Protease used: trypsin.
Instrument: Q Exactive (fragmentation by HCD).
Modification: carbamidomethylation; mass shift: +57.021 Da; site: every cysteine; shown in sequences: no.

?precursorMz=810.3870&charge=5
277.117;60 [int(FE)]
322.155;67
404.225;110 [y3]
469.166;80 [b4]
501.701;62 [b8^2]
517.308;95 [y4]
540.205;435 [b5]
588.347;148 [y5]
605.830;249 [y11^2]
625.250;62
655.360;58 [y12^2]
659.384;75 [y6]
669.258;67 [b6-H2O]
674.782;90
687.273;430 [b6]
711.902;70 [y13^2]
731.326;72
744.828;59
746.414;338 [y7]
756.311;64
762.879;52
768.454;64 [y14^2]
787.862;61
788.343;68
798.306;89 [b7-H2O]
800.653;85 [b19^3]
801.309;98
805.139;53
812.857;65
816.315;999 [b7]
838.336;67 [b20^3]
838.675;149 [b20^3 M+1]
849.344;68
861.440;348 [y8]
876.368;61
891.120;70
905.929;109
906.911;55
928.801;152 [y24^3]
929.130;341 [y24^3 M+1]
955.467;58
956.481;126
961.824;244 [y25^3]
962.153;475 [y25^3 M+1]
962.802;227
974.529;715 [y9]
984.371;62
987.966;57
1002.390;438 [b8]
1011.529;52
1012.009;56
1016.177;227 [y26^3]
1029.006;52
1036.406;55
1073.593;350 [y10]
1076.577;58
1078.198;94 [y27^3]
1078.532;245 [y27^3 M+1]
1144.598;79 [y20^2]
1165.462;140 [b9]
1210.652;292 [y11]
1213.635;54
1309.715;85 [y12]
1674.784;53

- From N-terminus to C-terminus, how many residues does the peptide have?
  34 residues in total.

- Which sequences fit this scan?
  HSEDAFEWYVNNMHHEEDELILVHVLDSAAIQTR (secure, 99%)

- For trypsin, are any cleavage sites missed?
  Missed cleavages: none.